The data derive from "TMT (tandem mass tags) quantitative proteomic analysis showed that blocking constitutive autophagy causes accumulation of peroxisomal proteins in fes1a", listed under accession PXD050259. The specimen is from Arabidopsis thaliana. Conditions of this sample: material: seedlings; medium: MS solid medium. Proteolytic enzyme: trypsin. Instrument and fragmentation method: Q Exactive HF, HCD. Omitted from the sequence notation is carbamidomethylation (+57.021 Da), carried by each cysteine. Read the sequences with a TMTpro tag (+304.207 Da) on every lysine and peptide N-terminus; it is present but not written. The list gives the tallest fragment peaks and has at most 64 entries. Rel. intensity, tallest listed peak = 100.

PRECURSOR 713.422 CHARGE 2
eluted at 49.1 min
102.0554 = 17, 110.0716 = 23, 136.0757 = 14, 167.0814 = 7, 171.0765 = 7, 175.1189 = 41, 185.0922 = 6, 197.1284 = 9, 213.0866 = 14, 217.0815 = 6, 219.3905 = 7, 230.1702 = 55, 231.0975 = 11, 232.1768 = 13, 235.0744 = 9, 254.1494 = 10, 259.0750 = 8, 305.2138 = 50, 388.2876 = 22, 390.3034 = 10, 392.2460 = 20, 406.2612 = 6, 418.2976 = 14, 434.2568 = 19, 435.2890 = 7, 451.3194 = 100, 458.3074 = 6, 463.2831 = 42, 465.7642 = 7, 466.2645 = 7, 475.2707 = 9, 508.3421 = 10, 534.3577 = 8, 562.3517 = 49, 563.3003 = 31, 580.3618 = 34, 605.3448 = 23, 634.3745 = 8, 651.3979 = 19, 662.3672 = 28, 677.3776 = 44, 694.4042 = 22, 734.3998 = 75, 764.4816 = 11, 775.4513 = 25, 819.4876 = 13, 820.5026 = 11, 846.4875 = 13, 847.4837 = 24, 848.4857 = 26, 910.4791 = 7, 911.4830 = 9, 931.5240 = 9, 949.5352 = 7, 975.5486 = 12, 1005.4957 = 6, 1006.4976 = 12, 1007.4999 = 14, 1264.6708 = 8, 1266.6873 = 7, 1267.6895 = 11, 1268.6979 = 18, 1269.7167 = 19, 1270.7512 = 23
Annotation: 451.3194 (y1); 580.3618 (y2); 651.3979 (y3); 764.4816 (y4); 434.2568 (b1); 563.3003 (b2); 662.3672 (b3); 775.4513 (b4); 846.4875 (b5); 562.3517 (y2-H2O); 406.2612 (a1); 634.3745 (a3); 102.0554 (immonium E); 305.2138 (tag ion)
Best hit: EEVLAEK, probability 0.90
Mods: only the fixed ones | Elemental formula: C51[13C]14H110N10[15N]4O20 | Share of listed intensity explained: 34% | Precursor neutral mass: 1424.829 Da | Order not shown by the fragments: none
Looks chimeric with: SAVDGLTEM[+15.9949]SENEK, charge 3, m/z 712.03; its peaks: 463.2831 (b2); 677.3776 (b4); 694.4042 (y3); 734.3998 (b5); 847.4837 (b6); 910.4791 (y5)